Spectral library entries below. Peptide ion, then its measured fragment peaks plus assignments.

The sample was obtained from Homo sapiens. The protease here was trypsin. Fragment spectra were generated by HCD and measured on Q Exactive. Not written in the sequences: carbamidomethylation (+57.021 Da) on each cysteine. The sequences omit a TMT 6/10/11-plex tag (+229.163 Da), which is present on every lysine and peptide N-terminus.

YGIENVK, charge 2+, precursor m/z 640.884
[
mz[120.081]=32;
mz[136.076]=35 imm. Y;
mz[156.123]=14;
mz[158.092]=10;
mz[158.136]=11;
mz[171.076]=12;
mz[173.150]=61;
mz[175.108]=48;
mz[175.119]=61;
mz[175.156]=32;
mz[176.159]=65;
mz[186.153]=58;
mz[188.160]=89;
mz[229.167]=16;
mz[230.170]=999 tag ion;
mz[244.091]=10;
mz[246.145]=17;
mz[248.181]=309;
mz[273.213]=30;
mz[293.184]=18;
mz[315.260]=10;
mz[345.197]=147;
mz[358.228]=10;
mz[359.250]=11 y1-NH3;
mz[365.238]=132 a1;
mz[375.274]=16;
mz[376.276]=431 y1;
mz[387.519]=11;
mz[393.234]=166 b1;
mz[416.270]=53;
mz[422.260]=14 a2;
mz[440.225]=15;
mz[444.266]=80;
mz[450.255]=215 b2;
mz[457.254]=13;
mz[475.345]=113 y2;
mz[487.310]=13;
mz[499.308]=29;
mz[505.319]=131;
mz[515.302]=89;
mz[522.274]=10;
mz[526.780]=29;
mz[527.304]=31;
mz[535.344]=114 a3;
mz[550.339]=12;
mz[561.302]=14;
mz[563.339]=161 b3;
mz[577.353]=17;
mz[585.310]=14;
mz[589.388]=155 y3;
mz[608.347]=35;
mz[620.348]=38;
mz[631.879]=31 precursor-H2O(2+);
mz[632.373]=38 precursor-NH3(2+);
mz[661.337]=13;
mz[662.372]=30;
mz[664.388]=32 a4;
mz[672.343]=44;
mz[692.383]=133 b4;
mz[700.421]=13 y4-H2O;
mz[718.431]=132 y4;
mz[723.425]=38;
mz[731.404]=11;
mz[737.377]=11;
mz[741.438]=31;
mz[761.366]=12;
mz[767.416]=35;
mz[777.398]=145;
mz[778.430]=13 a5;
mz[806.426]=220 b5;
mz[830.393]=10;
mz[831.518]=34 y5;
mz[838.452]=45;
mz[848.398]=53;
mz[858.442]=12;
mz[869.495]=35;
mz[877.497]=64 a6;
mz[888.536]=142 y6;
mz[905.495]=105 b6;
mz[906.436]=17;
mz[923.508]=40;
mz[924.450]=11;
mz[937.516]=46;
mz[947.469]=18;
mz[955.497]=37;
mz[1018.506]=12;
mz[1051.601]=110;
mz[1052.550]=38;
mz[1105.608]=61;
mz[1108.621]=33;
mz[1122.635]=141;
mz[1123.638]=430;
mz[1126.652]=190;
mz[1127.603]=38;
mz[1152.628]=11;
mz[1277.581]=10
]
Estimated confidence: 0.99